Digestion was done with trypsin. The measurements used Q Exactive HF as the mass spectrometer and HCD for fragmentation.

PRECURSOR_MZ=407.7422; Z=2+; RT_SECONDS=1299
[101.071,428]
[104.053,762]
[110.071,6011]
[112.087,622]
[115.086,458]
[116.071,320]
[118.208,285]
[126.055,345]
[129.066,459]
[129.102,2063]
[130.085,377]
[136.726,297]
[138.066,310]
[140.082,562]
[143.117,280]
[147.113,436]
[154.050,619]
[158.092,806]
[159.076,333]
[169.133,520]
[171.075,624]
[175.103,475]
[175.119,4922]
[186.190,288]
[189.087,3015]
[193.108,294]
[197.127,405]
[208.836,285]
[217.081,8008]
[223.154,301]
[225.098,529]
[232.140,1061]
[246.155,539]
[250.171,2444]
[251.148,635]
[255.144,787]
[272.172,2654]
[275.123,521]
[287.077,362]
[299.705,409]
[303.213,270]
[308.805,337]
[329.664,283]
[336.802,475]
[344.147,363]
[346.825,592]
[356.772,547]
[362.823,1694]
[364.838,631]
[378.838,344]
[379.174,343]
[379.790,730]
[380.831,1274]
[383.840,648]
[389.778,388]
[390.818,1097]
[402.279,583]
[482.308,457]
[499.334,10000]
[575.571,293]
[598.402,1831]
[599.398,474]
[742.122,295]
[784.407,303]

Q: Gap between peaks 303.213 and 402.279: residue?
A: A gap of 99.066 fits valine (V), residue mass 99.068.

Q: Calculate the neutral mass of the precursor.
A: 813.470 Da, obtained as 2 × (m/z − 1.00728).

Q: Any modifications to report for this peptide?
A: No, there is none to report.

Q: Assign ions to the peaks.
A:
y1 +R: 175.119
y2 +K: 303.213
y3 +V: 402.279
y4 +P: 499.334
y4 2+: 250.171
y5 +V: 598.402
y5 2+: 299.705
b2 +SE: 217.081
y1-NH3: 158.092
y4-NH3: 482.308
a2: 189.087
int(VP-CO): 169.133
int(VP): 197.127
imm(R-NH3): 112.087

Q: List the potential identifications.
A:
#1 SEVPVKR: confident, 98%

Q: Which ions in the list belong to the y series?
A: y1, y2, y3, y4 and y5.